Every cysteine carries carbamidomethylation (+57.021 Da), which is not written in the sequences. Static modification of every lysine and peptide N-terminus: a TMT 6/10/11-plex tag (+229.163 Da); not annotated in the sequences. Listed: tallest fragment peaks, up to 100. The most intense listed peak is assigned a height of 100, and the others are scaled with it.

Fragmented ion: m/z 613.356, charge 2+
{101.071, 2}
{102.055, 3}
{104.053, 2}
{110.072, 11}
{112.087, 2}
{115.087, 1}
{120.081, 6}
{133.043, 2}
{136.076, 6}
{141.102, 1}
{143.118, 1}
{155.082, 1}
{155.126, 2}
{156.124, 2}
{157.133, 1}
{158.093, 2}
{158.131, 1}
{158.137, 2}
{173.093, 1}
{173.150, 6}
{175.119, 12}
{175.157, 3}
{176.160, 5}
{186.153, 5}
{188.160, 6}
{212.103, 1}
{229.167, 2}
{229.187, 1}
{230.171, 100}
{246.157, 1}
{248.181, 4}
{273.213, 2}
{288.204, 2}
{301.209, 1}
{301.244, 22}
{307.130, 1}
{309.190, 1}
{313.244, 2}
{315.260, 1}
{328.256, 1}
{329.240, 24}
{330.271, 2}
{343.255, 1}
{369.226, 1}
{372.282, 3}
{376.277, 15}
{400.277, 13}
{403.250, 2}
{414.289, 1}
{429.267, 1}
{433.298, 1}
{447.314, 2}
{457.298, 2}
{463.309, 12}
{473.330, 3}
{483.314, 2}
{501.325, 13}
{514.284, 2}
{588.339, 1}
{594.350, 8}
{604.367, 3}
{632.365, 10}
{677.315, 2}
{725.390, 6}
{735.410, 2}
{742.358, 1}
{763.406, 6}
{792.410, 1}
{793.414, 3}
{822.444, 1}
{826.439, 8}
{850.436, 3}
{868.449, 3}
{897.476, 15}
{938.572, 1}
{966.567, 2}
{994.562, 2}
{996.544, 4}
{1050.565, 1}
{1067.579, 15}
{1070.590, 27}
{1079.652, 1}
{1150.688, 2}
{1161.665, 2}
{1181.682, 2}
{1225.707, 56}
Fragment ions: whole tag (230.171) | prec (1225.707) | b1 (329.240) | a1 (301.244) | y6 (897.476) | y1 (376.277) | b3 (501.325) | b2 (400.277) | y2 (463.309) | b4 (632.365) | y3 (594.350) | y5 (826.439) | y4 (725.390) | b5 (763.406) | a3 (473.330) | a2 (372.282) | b6 (850.436) | a4 (604.367) | b3-H2O (483.314) | imm. M (104.053) | a5 (735.410) | a6 (822.444)
Candidate: VATMMSK (prob. 99%)
PTMs: only the fixed ones | Monoisotopic mass: 1224.6976 Da | Share of listed intensity explained: 63% | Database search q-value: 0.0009 | Source protein: F-box only protein 30 (FBXO30, Q8TB52) | Protein positions: 138-144 | Taxon: Homo sapiens | Residues the ladder does not order: none

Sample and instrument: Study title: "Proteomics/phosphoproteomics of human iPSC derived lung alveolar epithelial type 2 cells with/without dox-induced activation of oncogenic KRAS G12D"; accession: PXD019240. Taxonomy: Homo sapiens. The peptides result from digestion with trypsin. The peptides were measured on Q Exactive HF-X. These are deconvoluted peaks, so an ion of higher charge, the precursor included, can appear at its 1+ m/z.